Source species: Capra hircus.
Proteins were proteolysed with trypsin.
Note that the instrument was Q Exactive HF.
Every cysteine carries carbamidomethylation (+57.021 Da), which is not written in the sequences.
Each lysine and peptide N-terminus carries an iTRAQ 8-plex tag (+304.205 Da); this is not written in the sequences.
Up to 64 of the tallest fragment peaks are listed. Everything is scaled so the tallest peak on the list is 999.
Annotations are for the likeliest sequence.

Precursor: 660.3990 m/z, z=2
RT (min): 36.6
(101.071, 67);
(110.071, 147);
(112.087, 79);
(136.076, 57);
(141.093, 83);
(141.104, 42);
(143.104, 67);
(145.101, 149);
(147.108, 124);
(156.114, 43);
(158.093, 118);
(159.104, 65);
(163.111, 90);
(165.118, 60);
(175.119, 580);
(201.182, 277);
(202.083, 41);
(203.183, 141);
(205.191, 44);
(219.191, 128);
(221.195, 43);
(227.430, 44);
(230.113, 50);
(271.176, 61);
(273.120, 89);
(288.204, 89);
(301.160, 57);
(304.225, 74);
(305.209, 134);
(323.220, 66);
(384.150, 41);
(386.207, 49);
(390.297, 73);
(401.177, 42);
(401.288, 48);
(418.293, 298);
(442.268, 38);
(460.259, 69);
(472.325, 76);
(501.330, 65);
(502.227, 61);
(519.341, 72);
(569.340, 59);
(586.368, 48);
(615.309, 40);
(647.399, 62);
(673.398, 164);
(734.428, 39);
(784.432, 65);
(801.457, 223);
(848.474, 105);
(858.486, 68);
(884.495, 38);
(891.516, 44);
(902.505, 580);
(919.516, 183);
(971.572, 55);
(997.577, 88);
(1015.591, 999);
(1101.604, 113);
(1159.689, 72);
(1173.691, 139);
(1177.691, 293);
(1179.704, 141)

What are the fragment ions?
ion	m/z
y1 +R	175.12
y2 +L	288.20
y3 +I	401.29
y4 +A	472.33
y5 +N	586.37
y6 +S	673.40
y7 +Q	801.46
y8 +T	902.51
b1 +L	418.29
b2 +T	519.34
b3 +Q	647.40
b4 +S	734.43
b5 +N	848.47
b6 +A	919.52
y1-NH3	158.09
y2-NH3	271.18
y5-NH3	569.34
y7-NH3	784.43
y8-H2O	884.50
b2-H2O	501.33
a1	390.30
a6	891.52
internal SN	202.08
internal TQ	230.11
internal SNA	273.12
internal QSNA	401.18
immonium Q	101.07
immonium R-NH3	112.09

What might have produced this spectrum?
LTQSNAILR
P(correct): 99%

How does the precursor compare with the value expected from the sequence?
Calculated m/z 660.4011 implies an error of -3.1 ppm.

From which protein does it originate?
Glutathione S-transferase (A0A8C2RMX6), residues 86 to 94; the same sequence is also encoded elsewhere (other genes: 12).